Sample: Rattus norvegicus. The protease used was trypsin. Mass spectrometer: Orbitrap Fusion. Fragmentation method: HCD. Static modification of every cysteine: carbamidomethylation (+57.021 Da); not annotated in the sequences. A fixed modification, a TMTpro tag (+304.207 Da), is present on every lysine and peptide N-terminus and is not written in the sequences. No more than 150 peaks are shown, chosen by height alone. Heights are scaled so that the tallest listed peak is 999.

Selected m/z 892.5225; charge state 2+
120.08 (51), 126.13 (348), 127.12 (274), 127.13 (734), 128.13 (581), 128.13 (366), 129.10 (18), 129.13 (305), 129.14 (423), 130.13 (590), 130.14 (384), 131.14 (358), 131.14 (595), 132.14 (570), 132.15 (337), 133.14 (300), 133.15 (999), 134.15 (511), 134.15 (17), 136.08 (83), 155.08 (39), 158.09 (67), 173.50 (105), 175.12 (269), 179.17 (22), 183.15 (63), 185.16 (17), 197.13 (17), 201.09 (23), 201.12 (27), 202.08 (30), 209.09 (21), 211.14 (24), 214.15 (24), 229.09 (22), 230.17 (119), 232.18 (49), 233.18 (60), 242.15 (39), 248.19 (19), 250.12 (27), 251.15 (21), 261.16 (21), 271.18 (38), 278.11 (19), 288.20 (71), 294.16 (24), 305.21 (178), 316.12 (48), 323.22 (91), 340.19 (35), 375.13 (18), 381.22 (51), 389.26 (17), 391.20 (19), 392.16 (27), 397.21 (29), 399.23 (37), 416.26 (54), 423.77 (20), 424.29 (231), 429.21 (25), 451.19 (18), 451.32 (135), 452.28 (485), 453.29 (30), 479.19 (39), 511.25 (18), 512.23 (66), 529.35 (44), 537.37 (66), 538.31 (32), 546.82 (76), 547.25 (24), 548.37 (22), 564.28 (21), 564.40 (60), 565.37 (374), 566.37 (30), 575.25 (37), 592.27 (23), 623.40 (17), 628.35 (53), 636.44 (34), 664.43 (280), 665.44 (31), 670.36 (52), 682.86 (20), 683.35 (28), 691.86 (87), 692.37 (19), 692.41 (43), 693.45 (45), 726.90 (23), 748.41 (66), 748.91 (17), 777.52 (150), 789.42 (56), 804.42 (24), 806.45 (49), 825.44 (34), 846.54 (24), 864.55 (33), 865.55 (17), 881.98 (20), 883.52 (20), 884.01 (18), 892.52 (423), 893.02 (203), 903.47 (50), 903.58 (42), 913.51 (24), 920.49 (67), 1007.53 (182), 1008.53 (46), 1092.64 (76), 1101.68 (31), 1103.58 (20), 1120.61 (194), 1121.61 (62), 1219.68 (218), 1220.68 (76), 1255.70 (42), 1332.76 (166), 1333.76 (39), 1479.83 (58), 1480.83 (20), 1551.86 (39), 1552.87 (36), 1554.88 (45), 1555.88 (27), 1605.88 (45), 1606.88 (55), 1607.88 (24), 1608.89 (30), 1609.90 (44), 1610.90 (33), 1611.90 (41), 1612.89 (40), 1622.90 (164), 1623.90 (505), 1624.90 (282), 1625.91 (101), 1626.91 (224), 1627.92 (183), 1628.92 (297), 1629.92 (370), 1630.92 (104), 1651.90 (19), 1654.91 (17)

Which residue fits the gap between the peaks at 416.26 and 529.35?
A gap of 113.09 fits leucine or isoleucine (L/I), residue mass 113.08.

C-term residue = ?
Arginine, R.

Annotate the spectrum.
ion	m/z
y1	175.12
y2	288.20
y3	416.26
y4	529.35
y5	692.41
y6	806.45
y7	920.49
y8	1007.53
y9	1120.61
y10	1219.68
y11	1332.76
b1	452.28
b2	565.37
b3	664.43
b4	777.52
b5	864.55
b7	1092.64
b8	1255.70
y1-NH3	158.09
y2-NH3	271.18
y3-NH3	399.23
y6-NH3	789.42
y7-NH3	903.47
y9-NH3	1103.58
b5-H2O	846.54
a1	424.29
a2	537.37
a3	636.44
precursor-H2O(2+)	883.52
precursor(2+)	892.52
internal LS	201.12
internal SN	202.08
internal LQ-CO	214.15
internal NN	229.09
internal LQ	242.15
internal NY-CO	250.12
internal NY	278.11
internal SNN	316.12
internal NYL	391.20
internal NNY	392.16
internal LSNN	429.21
internal SNNY	479.19
imm(F)	120.08
imm(Y)	136.08
whole tag	305.21
reporter	126.13
reporter	127.12
reporter	127.13
reporter	128.13
reporter	128.13
reporter	129.13
reporter	129.14
reporter	130.13
reporter	130.14
reporter	131.14
reporter	131.14
reporter	132.14
reporter	132.15
reporter	133.14
reporter	133.15
reporter	134.15
reporter	134.15
b1 M+1	453.29
b2 M+1	566.37
b3 M+1	665.44
b5 M+1	865.55
precursor(2+) M+1	893.02
y8 M+1	1008.53
y9 M+1	1121.61
y10 M+1	1220.68
y11 M+1	1333.76

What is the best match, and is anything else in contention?
FIVLSNNYLQIR
Estimated confidence: 0.99

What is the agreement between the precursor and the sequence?
With a calculated m/z of 892.5231, the error comes to -0.7 ppm.

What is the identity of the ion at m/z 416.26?
At m/z 416.26: y3, corresponding to the last 3 residues (QIR), charge 1+.

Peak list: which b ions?
b1, b2, b3, b4, b5, b7 and b8.

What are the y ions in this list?
y1, y2, y3, y4, y5, y6, y7, y8, y9, y10 and y11.